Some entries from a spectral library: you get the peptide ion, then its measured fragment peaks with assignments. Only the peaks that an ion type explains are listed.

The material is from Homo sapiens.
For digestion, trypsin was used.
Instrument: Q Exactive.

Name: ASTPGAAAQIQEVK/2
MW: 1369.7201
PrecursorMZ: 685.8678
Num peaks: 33
127.086 3 int(PG-CO)
130.086 13 y1-NH3
141.066 4 b2-H2O
143.082 2 int(AA)
147.112 23 y1
155.081 33 int(PG)
214.117 2 int(AAA)
226.118 46 int(PGA)
238.118 27 int(TPG-H2O)
242.114 34 b3-H2O
246.181 30 y2
256.129 3 int(TPG)
271.140 10 int(AAQ)
297.155 30 int(PGAA)
327.165 3 int(TPGA)
357.212 13 y3-H2O
368.192 18 int(PGAAA)
371.192 4 int(IQE)
375.223 11 y3
486.257 9 y4-NH3
496.248 19 int(PGAAAQ)
503.282 19 y4
556.308 100 y11^2
597.827 38 y12-H2O^2
606.830 10 y12^2
616.364 28 y5
727.393 17 y6-NH3
744.422 28 y6
815.461 67 y7
886.497 62 y8
957.538 57 y9
1014.555 88 y10
1111.610 67 y11
Est. probability: 99%

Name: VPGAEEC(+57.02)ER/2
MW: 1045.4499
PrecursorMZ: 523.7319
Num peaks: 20
127.086 4 int(PG-CO)
133.042 3 immonium C(cam)
155.081 16 int(PG)
169.133 7 a2
173.092 6 int(AE-CO)
175.119 10 y1
197.127 4 b2
201.086 5 int(AE)
226.118 9 int(PGA)
254.149 1 b3
258.108 1 int(GAE)
304.162 2 y2
355.159 5 int(PGAE)
464.191 10 y3
474.197 100 y8^2
593.234 16 y4
722.275 15 y5
793.312 24 y6
850.333 91 y7
947.386 15 y8
Est. probability: 99%

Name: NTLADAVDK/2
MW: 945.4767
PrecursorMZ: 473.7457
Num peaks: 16
130.085 17 y1-NH3
147.113 34 y1
188.103 30 a2
198.087 16 b2-H2O
216.097 26 b2
258.108 19 int(ADA)
262.139 48 y2
286.141 8 int(DAV)
300.156 10 int(LAD)
329.181 9 b3
361.207 14 y3
371.190 10 int(LADA)
432.245 30 y4
547.272 28 y5
618.309 100 y6
731.392 48 y7
Est. probability: 99%